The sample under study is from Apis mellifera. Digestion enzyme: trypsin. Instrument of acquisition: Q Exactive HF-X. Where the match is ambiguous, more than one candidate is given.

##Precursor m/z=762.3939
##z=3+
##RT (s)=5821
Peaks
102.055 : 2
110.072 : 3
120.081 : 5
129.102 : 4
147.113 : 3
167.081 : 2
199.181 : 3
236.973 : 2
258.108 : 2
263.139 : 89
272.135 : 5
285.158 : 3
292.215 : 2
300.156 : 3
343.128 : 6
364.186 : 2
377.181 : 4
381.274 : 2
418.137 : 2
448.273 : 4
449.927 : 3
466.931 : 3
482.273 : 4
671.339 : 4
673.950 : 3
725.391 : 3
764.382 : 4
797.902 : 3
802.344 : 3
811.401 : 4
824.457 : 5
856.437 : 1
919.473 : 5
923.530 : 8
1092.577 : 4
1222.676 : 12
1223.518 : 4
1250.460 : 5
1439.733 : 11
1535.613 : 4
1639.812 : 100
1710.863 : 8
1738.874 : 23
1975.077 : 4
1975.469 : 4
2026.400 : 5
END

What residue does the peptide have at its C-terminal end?
It is phenylalanine (F).

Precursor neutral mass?
The expression (m/z − 1.00728) × 3 evaluates to 2284.160 Da.

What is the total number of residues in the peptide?
Its length is 21 residues.

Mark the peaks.
y2 +PF 263.14, y3 +N 377.18, b2 +DR 272.14, b4 +PI 482.27, b6 +KD 725.39, b7 +V 824.46, b8 +V 923.53, b11 +IAD 1222.68, b13 +C[+57.0215]G 1439.73, b15 +AE 1639.81, b16 +V 1738.87, b17^2 +V 919.47, b15-18^2 811.40, internal-GAE 258.11, internal-IAD 300.16, internal-C[+57.0215]GAE 418.14, imm. E 102.06, imm. F 120.08

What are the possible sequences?
- DRPIKDVVIADC[+57.0215]GAEVVANPF	secure

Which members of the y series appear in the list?
y2 and y3.

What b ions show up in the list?
b2, b4, b6, b7, b8, b11, b13, b15, b16 and b17.